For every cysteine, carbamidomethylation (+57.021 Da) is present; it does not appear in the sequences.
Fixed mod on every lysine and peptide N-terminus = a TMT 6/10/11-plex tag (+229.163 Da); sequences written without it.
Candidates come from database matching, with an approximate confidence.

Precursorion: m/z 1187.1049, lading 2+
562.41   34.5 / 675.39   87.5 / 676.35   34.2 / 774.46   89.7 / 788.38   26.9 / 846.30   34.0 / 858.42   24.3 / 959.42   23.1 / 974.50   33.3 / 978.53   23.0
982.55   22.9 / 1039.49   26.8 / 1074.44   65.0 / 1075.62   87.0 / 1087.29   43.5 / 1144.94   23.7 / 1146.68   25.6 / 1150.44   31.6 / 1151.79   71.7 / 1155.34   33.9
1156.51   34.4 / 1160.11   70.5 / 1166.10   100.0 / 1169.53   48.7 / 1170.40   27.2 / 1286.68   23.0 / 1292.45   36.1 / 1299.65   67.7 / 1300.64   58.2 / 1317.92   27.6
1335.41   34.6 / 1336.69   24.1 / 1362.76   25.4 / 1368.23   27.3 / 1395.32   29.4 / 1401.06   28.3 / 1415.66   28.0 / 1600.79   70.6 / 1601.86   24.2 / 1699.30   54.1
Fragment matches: 675.39 is y4, 1299.65 is y9, 846.30 is b5, 959.42 is b6 +I, 1074.44 is b7 +D, 676.35 is y4 iso1, 1300.64 is y9 iso1
Sequence: EELNMIDNFFSEPTTK
Probability: 0.90
Other possibilities: nothing close
Elemental formula: C100[13C]8H167N21[15N]2O34S
Precursor mass error: -1.0 ppm
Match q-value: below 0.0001
Protein: Nuclear receptor coactivator 7 (Ncoa7, Q6DFV7)
Protein's organism: Mus musculus
Measured neutral mass: 2372.195 Da
Order not fixed by the main ion series: E1-M5, N8-E12, P13-K16

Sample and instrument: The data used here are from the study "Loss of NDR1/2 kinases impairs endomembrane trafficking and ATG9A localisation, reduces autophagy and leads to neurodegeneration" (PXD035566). The sample comes from Mus musculus. The sample: strain: C57BL/6J background; material: hippocampus; time: postnatal day 20; extract: total proteome (phospho-enrichment flow-through), high-pH reversed-phase fraction; tmt mix: 5 control and 5 Ndr1/2 double knockout hippocampi; fraction: high-pH fraction 4. Protease: trypsin. Recorded with CID fragmentation (instrument: Orbitrap Eclipse). Low-resolution MS/MS; allow 0.5 m/z on fragment masses.